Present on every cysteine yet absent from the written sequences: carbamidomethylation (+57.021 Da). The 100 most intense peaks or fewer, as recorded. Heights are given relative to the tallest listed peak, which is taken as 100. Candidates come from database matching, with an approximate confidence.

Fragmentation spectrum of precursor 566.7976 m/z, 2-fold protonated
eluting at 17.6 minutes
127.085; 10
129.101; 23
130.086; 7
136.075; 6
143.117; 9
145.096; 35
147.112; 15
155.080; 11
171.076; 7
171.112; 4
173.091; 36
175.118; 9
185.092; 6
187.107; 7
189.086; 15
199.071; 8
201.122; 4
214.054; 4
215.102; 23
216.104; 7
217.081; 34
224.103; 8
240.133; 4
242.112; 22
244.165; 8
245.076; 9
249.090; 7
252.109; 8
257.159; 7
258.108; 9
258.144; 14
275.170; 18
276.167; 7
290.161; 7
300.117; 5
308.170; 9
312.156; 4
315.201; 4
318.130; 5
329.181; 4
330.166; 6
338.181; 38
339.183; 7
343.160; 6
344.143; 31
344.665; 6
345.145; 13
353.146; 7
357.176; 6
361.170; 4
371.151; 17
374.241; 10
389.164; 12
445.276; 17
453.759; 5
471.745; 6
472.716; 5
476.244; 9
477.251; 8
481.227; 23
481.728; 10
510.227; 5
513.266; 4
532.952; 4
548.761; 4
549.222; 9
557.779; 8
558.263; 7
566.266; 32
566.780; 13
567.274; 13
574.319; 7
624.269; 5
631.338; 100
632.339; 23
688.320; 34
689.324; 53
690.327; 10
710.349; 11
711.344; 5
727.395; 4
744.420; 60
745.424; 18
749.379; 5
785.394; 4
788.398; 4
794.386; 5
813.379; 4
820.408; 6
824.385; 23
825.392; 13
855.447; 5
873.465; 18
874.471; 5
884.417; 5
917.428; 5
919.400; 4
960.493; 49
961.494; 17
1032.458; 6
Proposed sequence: ATSEIGEAVQK
Confidence in the match: confident
PTMs: none; Precursor error: +3.1 ppm; Explained intensity: 55%; Protein match: HoloCentric chromosome binding Protein (hcp-2, Q22257); Residues the ladder does not order: A1-T2
Fragment assignments: y1-H2O at 129.101; y1-NH3 at 130.086; int(IG-CO) at 143.117; a2 at 145.096; y1 at 147.112; b2-H2O at 155.080; int(TS-H2O) at 171.076; int(IG) at 171.112; b2 at 173.091; int(TS) at 189.086; int(SE-H2O) at 199.071; int(SE) at 217.081; b3-H2O at 242.112; y2-H2O at 257.159; int(GEA) at 258.108; y2-NH3 at 258.144; y2 at 275.170; int(TSE-H2O) at 300.117; int(SEI-H2O) at 312.156; int(TSE) at 318.130; int(SEI) at 330.166; int(GEAV) at 357.176; a4 at 361.170; b4-H2O at 371.151; y3 at 374.241; b4 at 389.164; y4 at 445.276; y9-H2O(2+) at 471.745; y5 at 574.319; y6 at 631.338; y6 M+1 at 632.339; b7 at 688.320; y7-NH3 at 727.395; y7 at 744.420; y7 M+1 at 745.424; y8-H2O at 855.447; y8 at 873.465; y8 M+1 at 874.471; y9 at 960.493; y9 M+1 at 961.494

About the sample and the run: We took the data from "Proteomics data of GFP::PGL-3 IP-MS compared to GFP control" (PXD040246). Taxon: Caenorhabditis elegans. Sample conditions: material: embryos; treatment: heat stress (26 °C); extract: GFP-Trap immunoprecipitation. The proteins had been digested by trypsin. Fragmentation: HCD; instrument: Orbitrap Exploris 480.